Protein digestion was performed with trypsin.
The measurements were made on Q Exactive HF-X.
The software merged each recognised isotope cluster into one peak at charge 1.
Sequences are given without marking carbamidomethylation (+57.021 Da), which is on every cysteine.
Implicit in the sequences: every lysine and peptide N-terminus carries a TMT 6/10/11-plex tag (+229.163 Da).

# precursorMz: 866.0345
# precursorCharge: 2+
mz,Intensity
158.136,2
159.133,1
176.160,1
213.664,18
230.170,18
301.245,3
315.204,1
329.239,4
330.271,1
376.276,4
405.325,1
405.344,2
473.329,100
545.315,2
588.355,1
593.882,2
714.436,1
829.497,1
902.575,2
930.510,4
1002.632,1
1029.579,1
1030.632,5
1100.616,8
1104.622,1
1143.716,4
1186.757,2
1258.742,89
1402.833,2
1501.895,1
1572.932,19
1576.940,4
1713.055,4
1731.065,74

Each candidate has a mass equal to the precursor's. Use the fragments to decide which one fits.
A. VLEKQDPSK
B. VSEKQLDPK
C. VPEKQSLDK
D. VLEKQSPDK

The peptide is VSEKQLDPK (B). Match counts for b and y ions: 3 for A, 13 for B, 3 for C and 5 for D.

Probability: 99%
Matched peaks: intact tag at 230.17, a1 at 301.25, b1 at 329.24, y1 at 376.28, y2 at 473.33, b3 at 545.32, y3 at 588.36, y6^2 at 593.88, int(KQLD) at 714.44, y5 at 829.50, b4 at 902.58, a5 at 1002.63, b5 at 1030.63, b6 at 1143.72, y6 at 1186.76, b7 at 1258.74, y8 at 1402.83, p at 1731.07